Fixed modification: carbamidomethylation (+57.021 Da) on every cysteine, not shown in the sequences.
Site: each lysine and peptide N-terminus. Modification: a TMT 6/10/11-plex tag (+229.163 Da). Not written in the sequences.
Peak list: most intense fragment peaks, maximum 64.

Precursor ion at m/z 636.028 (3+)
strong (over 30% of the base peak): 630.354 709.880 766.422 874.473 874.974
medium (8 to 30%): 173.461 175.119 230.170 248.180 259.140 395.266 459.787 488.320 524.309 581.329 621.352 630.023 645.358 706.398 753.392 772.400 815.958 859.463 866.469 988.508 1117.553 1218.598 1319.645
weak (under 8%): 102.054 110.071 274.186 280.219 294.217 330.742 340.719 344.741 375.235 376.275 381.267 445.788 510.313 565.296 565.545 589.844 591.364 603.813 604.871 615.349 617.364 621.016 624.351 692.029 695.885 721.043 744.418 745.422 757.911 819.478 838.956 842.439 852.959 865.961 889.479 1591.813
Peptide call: KTTEENQELVTR
Reliability: 99%
Molecular formula: C75[13C]8H142N20[15N]2O28
Monoisotopic mass: 1905.0573 Da
Intensity explained: 50%
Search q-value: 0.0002
Species: Homo sapiens
Precursor neutral mass: 1905.062 Da
Ion assignments: immonium E = 102.054 | y1+ = 175.119 | intact tag = 230.170 | y2-NH3+ = 259.140 | b1++ = 294.217 | b2++ = 344.741 | y3+ = 375.235 | b3++ = 395.266 | b4++ = 459.787 | y4+ = 488.320 | b5++ = 524.309 | b6++ = 581.329 | y5+ = 617.364 | p-H2O+++ = 630.023 | p-NH3+++ = 630.354 | b7++ = 645.358 | b8++ = 709.880 | y6+ = 745.422 | b9-NH3++ = 757.911 | b9++ = 766.422 | b10++ = 815.958 | y7-NH3+ = 842.439 | y7+ = 859.463 | y8+ = 988.508 | y9+ = 1117.553 | y10+ = 1218.598 | y11+ = 1319.645

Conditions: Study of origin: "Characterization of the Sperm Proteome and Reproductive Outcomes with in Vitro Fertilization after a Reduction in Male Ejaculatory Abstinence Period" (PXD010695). Sample species: Homo sapiens. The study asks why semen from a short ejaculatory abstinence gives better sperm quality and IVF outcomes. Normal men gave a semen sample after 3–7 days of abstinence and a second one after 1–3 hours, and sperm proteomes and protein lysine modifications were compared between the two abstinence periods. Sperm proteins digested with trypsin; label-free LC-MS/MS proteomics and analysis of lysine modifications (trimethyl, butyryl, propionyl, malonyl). Sample conditions: material: sperm from semen; clinical group: normal. Peptides were produced with trypsin as the protease. The fragmentation method was HCD, and the measurements were made on Orbitrap Fusion.